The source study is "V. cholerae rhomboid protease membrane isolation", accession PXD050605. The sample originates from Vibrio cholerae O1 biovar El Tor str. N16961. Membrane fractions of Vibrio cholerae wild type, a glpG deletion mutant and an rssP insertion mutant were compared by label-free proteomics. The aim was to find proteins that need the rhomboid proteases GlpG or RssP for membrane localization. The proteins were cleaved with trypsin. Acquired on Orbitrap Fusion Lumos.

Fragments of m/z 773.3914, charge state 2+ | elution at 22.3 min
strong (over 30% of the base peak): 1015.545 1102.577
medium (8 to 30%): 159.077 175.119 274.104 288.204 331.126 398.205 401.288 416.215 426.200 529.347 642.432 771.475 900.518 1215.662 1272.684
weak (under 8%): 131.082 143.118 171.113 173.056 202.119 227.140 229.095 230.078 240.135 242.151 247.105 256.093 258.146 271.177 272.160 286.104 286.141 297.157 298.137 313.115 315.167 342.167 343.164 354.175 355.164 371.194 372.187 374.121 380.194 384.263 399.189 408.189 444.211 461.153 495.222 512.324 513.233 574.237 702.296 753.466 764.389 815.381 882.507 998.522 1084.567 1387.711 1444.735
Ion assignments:
175.119	y1
288.204	y2
401.288	y3
529.347	y4
642.432	y5
771.475	y6
900.518	y7
1015.545	y8
1102.577	y9
1215.662	y10
1272.684	y11
1387.711	y12
1444.735	y13
159.077	b2
274.104	b3
331.126	b4
444.211	b5
271.177	y2-NH3
384.263	y3-NH3
512.324	y4-NH3
753.466	y6-H2O
882.507	y7-H2O
998.522	y8-NH3
1084.567	y9-H2O
256.093	b3-H2O
313.115	b4-H2O
426.200	b5-H2O
513.233	b6-H2O
131.082	a2
416.215	a5
764.389	precursor-H2O++
143.118	GL-CO internal
171.113	GL internal
173.056	GD internal
230.078	GDG internal
240.135	GLS-H2O internal
242.151	LQ internal
258.146	GLS internal
286.141	DGL internal
343.164	GDGL internal
371.194	ELQ internal
374.121	DEE internal
461.153	SDEE internal
Interpretation: TGDGLSDEELQLLR
ID confidence: 0.99
Alternatives: n/a
Modifications: none
Elemental formula: C64H108N18O26
Error: +0.0 ppm
Matched intensity: 87%
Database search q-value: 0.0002
Source protein: Phage shock protein B (VC_1677, Q9KRG5)
Organism: Vibrio cholerae
Order not fixed by the main ion series: none